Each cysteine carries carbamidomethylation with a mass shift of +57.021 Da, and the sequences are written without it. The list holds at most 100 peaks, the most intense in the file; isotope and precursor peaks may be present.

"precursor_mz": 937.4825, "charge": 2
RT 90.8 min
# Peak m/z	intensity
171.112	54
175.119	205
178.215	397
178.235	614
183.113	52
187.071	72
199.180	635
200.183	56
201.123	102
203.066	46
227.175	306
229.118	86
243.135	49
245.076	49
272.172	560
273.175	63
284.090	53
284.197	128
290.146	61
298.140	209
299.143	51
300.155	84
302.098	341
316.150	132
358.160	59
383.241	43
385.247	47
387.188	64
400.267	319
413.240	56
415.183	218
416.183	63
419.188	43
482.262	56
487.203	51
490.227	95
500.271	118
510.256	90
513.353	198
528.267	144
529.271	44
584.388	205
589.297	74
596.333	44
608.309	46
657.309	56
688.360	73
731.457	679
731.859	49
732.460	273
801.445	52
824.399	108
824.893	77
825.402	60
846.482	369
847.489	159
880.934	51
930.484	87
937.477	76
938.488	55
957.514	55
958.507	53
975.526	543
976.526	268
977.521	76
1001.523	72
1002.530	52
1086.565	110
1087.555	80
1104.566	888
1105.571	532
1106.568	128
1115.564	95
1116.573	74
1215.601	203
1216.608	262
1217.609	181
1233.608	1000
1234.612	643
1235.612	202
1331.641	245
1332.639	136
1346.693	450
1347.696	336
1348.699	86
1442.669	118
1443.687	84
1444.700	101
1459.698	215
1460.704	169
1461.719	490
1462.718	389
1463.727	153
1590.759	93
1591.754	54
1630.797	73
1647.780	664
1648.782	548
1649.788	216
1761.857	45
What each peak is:
175.119	y1
272.172	y2
400.267	y3
513.353	y4
584.388	y5
731.457	y6
846.482	y7
975.526	y8
1104.566	y9
1233.608	y10
1346.693	y11
1461.719	y12
1590.759	y13
1647.780	y14
824.399	y14²⁺
880.934	y15²⁺
227.175	b2
284.197	b3
413.240	b4
528.267	b5
383.241	y3-NH3
957.514	y8-H2O
1086.565	y9-H2O
1215.601	y10-H2O
608.309	y10-H2O²⁺
1444.700	y12-NH3
510.256	b5-H2O
199.180	a2
385.247	a4
500.271	a5
937.477	prec²⁺
171.112	int LG
187.071	int GE
201.123	int DL-CO
229.118	int DL
243.135	int LE
245.076	int ED
284.090	int GED-H2O
300.155	int LGE
302.098	int GED
358.160	int EDL
415.183	int LGED
487.203	int EDLE
200.183	a2+i
273.175	y2+i
416.183	int LGED+i
529.271	b5+i
732.460	y6+i
824.893	y14²⁺+i
825.402	y14²⁺+2i
847.489	y7+i
976.526	y8+i
1105.571	y9+i
1106.568	y9+2i
1216.608	y10-H2O+i
1217.609	y10-H2O+2i
1234.612	y10+i
1235.612	y10+2i
1347.696	y11+i
1348.699	y11+2i
1462.718	y12+i
1463.727	y12+2i
1591.754	y13+i
1648.782	y14+i
1649.788	y14+2i
Best hit: LLGEDLEEEDFALKPR
Assignment confidence: 99%
Modified residues: none
Elemental formula: C83H132N20O29
Calculated mass: 1872.9469 Da
Error: +1.9 ppm
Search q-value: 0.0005
Peptide ends: one end was not made by the enzyme

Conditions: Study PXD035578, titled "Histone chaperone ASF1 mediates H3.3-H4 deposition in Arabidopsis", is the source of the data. Sample organism: Arabidopsis thaliana. Digested with trypsin. The spectra were recorded with HCD fragmentation.